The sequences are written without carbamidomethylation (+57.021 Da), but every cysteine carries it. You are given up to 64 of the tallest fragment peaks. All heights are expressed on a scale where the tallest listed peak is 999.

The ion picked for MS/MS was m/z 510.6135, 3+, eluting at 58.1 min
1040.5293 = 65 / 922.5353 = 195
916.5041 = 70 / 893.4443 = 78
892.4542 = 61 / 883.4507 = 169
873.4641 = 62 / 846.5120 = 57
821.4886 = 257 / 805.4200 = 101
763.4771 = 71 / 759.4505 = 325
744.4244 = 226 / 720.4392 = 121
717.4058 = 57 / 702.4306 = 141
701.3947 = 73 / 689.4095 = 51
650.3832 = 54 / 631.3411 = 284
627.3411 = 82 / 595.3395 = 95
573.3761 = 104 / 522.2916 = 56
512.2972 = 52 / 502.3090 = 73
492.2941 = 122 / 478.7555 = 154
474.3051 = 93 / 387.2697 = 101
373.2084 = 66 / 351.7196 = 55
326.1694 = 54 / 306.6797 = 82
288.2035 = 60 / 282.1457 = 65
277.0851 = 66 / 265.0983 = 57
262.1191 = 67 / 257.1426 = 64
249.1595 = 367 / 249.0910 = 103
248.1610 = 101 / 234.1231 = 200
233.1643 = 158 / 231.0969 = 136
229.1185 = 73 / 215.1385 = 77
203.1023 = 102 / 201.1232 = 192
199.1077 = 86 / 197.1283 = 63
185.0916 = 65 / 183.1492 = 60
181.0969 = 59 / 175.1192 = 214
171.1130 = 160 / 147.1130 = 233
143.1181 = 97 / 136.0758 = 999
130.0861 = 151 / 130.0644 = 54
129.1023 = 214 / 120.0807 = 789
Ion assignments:
m/z 147.11: y1
m/z 522.29: y4
m/z 650.38: y5
m/z 763.48: y6
m/z 512.30: y8²⁺
m/z 627.34: y10²⁺
m/z 129.10: y1-H2O
m/z 130.09: y1-NH3
m/z 846.51: y7-CH4SO
m/z 595.34: y10-CH4SO²⁺
m/z 249.16: a2
m/z 120.08: immonium F
m/z 136.08: immonium Y
Candidate sequences: {"YITELM[+15.9949]LKDFIK": "99%"}
Modified residues: oxidation on M6
Formula: C72H116N14O20S
Intensity explained: 36%

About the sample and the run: Digested with trypsin. Acquisition: HCD on Orbitrap Exploris 480.